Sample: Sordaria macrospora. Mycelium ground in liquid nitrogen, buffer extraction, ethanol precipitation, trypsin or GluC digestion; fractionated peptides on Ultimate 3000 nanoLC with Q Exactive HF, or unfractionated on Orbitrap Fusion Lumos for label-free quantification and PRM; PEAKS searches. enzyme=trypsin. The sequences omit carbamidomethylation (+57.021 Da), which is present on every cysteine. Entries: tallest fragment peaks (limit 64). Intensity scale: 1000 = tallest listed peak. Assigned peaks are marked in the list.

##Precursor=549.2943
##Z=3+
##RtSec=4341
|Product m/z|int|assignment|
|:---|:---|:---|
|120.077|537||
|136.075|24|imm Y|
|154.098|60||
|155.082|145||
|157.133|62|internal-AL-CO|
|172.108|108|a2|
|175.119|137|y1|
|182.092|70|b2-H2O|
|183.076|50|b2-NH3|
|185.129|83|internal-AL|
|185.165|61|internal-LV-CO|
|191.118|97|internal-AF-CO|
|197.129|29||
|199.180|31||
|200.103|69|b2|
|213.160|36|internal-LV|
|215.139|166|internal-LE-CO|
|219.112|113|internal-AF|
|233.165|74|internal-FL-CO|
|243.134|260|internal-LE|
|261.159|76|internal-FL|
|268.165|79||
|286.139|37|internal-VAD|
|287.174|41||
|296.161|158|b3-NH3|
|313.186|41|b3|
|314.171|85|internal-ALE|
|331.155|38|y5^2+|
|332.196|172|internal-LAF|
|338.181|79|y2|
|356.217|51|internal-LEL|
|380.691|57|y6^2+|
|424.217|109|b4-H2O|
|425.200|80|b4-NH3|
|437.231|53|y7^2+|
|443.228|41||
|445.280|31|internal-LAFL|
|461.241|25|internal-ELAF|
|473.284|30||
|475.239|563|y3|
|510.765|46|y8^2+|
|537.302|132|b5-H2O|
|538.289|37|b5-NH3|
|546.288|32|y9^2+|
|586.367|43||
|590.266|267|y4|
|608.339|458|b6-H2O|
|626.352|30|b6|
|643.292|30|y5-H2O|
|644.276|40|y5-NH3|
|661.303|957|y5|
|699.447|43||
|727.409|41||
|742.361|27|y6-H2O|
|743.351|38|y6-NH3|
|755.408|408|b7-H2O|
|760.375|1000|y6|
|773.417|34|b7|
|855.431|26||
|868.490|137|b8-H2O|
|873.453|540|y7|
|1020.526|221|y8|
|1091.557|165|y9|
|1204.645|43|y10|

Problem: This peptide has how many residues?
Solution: It has 14 residues.

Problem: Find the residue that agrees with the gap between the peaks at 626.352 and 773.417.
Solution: The gap is 147.065, which matches phenylalanine (F), residue mass 147.068.

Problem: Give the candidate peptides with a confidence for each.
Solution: QALELAFLVADHYR, confident